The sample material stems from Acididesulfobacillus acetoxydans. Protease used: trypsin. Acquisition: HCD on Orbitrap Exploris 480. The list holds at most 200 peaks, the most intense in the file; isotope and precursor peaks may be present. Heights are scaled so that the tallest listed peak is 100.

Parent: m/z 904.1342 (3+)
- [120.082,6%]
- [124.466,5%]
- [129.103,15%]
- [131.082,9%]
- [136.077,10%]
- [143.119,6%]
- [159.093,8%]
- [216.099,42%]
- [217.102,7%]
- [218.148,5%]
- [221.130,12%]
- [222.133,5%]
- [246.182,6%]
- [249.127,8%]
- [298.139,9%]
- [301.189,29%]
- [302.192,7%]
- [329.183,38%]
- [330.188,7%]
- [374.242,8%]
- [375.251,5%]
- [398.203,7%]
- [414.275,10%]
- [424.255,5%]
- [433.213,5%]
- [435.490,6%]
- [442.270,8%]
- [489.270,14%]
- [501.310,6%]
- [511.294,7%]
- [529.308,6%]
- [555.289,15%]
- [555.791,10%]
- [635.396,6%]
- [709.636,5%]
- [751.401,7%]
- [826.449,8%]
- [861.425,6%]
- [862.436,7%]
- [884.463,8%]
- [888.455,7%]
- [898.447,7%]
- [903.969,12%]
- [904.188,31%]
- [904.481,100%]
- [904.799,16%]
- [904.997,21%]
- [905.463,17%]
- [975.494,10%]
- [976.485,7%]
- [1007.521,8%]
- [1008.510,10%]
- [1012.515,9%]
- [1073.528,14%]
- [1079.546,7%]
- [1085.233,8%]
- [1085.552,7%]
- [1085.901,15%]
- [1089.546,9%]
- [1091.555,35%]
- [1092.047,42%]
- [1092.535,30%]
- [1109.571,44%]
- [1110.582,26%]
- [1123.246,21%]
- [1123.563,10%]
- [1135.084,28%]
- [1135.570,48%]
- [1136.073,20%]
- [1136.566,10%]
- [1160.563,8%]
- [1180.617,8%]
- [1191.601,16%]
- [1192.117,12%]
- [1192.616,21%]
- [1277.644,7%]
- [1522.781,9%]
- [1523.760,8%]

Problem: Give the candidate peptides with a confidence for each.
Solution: SAGLISPAEYAKDLNAPFNYVDQVK
How sure: 99%
Other contenders: none found

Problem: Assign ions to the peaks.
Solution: imm(F) (120.08), y1-H2O+ (129.10), a2+ (131.08), imm(Y) (136.08), b3+ (216.10), b3+ iso1 (217.10), y2+ (246.18), int(PAE) (298.14), a4+ (301.19), a4+ iso1 (302.19), b4+ (329.18), b4+ iso1 (330.19), y3+ (374.24), a5+ (414.28), b5-H2O+ (424.26), b5+ (442.27), y4+ (489.27), a6+ (501.31), b6-H2O+ (511.29), b6+ (529.31), y9++ (555.29), y9++ iso1 (555.79), y6+ (751.40), b9+ (826.45), precursor-NH3+++ (898.45), y17++ (1007.52), y8+ (1012.52), y19++ (1091.56), y9-NH3+ (1092.54), y9+ (1109.57), y9+ iso1 (1110.58), y20++ (1135.08), b22-NH3++ (1160.56), y10+ (1180.62), y21++ (1191.60), y11-NH3+ (1277.64), y13+ (1522.78)